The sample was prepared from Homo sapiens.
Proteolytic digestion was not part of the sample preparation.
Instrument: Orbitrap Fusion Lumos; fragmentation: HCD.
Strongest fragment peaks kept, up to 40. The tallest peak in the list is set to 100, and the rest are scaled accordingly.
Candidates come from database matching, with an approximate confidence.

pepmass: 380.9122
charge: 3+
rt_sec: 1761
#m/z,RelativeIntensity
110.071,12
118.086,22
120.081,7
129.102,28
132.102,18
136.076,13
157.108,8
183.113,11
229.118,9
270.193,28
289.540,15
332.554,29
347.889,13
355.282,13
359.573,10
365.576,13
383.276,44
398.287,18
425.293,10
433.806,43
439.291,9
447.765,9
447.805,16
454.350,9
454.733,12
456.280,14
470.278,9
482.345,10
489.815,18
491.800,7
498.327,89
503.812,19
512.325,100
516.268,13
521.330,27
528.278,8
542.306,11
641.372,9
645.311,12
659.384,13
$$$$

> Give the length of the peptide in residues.
Peptide length = 10 residues.

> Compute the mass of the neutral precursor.
Multiplying (m/z − 1.00728) by 3 gives a neutral mass of 1139.715 Da.

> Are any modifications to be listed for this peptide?
No reportable modification.

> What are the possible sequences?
{"RLLVKRGAEV": "almost certain, 99%"}

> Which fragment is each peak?
118.086 = y1, 229.118 = y2-18, 270.193 = b2, 355.282 = a3, 383.276 = b3, 439.291 = b8-17^2+, 447.805 = b8^2+, 454.350 = a4, 482.345 = b4, 503.812 = b9-17^2+, 512.325 = b9^2+, 641.372 = y6-18, 659.384 = y6

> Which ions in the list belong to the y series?
y1 and y6.

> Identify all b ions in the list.
b2, b3, b4, b8 and b9.